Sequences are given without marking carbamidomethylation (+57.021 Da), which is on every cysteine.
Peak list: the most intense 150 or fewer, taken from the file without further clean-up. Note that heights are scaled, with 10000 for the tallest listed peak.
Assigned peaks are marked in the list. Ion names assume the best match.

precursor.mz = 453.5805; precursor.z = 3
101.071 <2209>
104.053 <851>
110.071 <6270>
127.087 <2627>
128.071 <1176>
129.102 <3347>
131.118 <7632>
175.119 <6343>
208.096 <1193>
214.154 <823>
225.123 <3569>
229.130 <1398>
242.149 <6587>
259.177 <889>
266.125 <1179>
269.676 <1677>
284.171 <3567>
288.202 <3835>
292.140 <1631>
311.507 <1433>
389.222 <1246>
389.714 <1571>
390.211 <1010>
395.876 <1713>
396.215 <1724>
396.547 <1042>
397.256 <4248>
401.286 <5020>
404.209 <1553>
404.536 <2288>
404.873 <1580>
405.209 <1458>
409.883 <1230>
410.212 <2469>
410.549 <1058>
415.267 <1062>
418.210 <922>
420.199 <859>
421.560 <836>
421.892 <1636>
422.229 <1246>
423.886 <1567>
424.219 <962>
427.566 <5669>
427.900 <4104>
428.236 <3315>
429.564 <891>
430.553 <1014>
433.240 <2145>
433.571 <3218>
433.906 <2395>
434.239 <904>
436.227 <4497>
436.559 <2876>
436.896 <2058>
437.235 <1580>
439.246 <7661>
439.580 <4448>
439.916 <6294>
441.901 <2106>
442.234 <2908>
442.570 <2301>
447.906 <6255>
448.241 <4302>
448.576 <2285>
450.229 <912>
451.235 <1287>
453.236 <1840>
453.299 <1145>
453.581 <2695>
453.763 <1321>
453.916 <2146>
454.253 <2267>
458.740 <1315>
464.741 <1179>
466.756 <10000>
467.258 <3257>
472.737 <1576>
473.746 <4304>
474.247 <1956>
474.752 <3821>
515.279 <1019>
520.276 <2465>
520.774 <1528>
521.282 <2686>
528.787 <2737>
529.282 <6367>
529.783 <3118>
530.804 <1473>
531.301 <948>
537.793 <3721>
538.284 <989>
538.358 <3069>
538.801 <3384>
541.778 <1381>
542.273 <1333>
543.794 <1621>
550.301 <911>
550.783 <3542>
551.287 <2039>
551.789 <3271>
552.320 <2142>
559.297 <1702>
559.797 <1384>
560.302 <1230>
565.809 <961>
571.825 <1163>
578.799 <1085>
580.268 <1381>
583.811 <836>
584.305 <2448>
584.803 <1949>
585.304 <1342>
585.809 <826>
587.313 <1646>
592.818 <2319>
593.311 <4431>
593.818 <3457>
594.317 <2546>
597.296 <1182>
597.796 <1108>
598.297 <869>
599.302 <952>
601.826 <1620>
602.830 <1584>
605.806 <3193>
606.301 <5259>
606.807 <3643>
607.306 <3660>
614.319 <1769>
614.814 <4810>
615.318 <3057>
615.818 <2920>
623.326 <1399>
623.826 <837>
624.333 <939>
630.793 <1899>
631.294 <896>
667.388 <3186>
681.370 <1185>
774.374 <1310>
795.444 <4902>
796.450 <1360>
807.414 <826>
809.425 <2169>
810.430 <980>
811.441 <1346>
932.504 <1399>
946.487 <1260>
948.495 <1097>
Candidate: no reliable match
Precursor neutral mass: 1357.720 Da

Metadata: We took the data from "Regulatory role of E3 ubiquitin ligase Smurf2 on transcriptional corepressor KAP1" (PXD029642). Sample species: Homo sapiens. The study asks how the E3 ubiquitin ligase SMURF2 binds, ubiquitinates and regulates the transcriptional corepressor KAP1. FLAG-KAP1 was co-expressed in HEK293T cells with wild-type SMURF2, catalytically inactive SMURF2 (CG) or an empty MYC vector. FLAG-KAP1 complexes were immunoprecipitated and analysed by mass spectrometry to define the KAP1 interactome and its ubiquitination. Experimental condition: strain: HEK293T; material: cells; genotype: FLAG-KAP1 overexpression. For digestion, trypsin was used. Instrument: Q Exactive, HCD.